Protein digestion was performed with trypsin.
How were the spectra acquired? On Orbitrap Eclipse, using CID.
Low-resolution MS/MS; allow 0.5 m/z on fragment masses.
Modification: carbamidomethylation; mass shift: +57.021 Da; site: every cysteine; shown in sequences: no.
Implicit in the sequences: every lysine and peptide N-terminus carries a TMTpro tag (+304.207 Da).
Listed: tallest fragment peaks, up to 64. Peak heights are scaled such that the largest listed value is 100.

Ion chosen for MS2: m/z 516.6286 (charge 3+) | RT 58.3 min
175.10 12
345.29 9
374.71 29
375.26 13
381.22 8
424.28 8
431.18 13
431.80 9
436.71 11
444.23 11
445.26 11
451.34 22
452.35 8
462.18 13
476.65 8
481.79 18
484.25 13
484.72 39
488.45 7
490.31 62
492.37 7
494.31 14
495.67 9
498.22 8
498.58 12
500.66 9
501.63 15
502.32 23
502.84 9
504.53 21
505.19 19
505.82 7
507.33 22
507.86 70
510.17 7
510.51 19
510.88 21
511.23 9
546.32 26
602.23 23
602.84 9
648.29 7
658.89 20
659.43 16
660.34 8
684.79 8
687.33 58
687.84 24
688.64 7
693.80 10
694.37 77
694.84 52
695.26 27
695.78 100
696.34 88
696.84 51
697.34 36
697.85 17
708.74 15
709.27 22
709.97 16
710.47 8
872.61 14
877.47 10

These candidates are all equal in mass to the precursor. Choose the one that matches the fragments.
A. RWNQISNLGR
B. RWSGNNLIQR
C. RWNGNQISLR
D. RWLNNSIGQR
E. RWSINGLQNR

Choice A (RWNQISNLGR). In terms of matched b and y ions, the counts are 11 for A, 4 for B, 6 for C, 5 for D and 5 for E.

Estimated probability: 0.98
Fragment ions: 687.33 b_9++; 546.32 y_5; 602.23 b_7++; 451.34 y_8++; 510.88 parent-H2O+++; 658.89 b_8++; 659.43 y_6; 175.10 y_1; 345.29 y_3; 381.22 b_3++; 660.34 y_6 isotope